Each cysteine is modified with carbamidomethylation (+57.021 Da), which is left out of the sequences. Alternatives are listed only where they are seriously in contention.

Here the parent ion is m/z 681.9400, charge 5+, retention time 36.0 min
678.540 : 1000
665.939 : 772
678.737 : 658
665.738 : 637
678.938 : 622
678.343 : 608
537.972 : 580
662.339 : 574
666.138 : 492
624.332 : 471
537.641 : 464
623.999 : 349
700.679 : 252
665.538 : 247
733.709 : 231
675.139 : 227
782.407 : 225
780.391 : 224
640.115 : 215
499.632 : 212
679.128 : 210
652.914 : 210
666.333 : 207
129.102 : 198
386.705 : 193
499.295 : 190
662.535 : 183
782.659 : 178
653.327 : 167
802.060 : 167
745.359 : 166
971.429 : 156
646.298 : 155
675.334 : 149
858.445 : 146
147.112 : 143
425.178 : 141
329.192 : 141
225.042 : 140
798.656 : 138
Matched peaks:
- y1 +K, 147.112
- y14+++, 499.295
- y15+++ +D, 537.641
- y18+++ +GSD, 623.999
- y19+++ +D, 662.339
- y20+++ +D, 700.679
- y21+++ +V, 733.709
- y1-H2O, 129.102
- b6-NH3, 646.298
- b7-NH3, 745.359
- b8-NH3, 858.445
- p-H2O^5, 678.343
- p-NH3^5, 678.540
- y14+++ isotope, 499.632
- y15+++ isotope, 537.972
- y18+++ isotope, 624.332
- p-NH3^5 isotope, 678.737
- p-NH3^5 2nd isotope, 678.938
Possible sequences:
1. QSGSFRVLQGM[Oxidation]VDDGSDDRPAGTRSVRAPVTK [0.60]

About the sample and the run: Sample species: Homo sapiens. Cleaved with trypsin. Fragmented using HCD.